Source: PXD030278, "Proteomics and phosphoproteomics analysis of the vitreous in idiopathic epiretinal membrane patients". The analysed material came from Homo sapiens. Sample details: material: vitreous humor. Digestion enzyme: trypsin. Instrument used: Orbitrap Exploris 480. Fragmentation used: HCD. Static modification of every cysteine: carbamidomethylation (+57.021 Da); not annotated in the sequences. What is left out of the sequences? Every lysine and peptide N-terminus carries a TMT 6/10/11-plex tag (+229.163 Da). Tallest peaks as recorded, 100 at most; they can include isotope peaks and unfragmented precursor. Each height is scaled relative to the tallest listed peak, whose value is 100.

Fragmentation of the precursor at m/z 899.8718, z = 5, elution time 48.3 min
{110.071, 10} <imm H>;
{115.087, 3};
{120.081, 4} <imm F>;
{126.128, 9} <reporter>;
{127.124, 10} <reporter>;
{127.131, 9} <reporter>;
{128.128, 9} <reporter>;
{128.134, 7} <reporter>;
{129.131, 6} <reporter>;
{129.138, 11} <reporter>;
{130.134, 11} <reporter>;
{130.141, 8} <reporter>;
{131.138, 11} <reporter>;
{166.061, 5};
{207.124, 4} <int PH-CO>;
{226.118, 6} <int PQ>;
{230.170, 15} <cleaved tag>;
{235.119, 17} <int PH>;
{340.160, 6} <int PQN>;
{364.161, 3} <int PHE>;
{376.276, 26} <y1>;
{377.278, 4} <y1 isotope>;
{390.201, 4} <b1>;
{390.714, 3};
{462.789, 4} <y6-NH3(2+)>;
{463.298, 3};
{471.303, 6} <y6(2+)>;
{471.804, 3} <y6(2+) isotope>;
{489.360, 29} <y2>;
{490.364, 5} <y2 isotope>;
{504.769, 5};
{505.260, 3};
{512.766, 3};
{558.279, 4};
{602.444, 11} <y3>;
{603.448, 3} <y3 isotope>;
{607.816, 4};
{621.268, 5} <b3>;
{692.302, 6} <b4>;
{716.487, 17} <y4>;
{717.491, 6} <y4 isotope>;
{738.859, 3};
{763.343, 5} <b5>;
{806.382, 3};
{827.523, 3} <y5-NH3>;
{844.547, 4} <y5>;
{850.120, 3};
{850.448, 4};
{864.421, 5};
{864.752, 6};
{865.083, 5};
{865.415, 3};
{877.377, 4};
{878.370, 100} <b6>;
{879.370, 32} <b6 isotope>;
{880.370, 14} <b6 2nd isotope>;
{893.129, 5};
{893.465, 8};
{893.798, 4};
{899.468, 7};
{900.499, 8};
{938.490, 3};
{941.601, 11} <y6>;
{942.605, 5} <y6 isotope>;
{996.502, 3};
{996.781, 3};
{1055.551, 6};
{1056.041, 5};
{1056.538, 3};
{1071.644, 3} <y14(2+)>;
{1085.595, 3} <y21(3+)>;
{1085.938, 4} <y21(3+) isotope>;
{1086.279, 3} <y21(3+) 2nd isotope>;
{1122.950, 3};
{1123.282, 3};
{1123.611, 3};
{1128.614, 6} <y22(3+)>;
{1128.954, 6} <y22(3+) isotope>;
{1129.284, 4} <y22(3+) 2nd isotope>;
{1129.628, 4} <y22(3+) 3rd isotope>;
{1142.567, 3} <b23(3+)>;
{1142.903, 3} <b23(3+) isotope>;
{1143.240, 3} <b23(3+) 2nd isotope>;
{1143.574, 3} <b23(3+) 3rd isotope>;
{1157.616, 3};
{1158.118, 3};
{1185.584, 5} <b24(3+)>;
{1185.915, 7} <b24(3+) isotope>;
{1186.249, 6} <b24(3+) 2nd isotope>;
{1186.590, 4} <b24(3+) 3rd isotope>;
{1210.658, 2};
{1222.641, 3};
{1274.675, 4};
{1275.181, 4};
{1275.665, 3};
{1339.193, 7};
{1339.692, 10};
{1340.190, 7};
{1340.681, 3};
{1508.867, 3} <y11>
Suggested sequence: CCAAADPHECYAKVFDEFKPLVEEPQNLIK
Assignment confidence: high
Other contenders: none found
Modified residues: only the fixed ones | Molecular formula: C190[13C]16H320N44[15N]4O57S3 | Mass error: +0.6 ppm | Share of listed intensity explained: 74% | Bonds covered: 16 of 29 | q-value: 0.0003 | Neutral mass: 4494.323 Da | Order taken from the database: C2-A3, P7-H8, C10-D16, E17-K19, P20-E23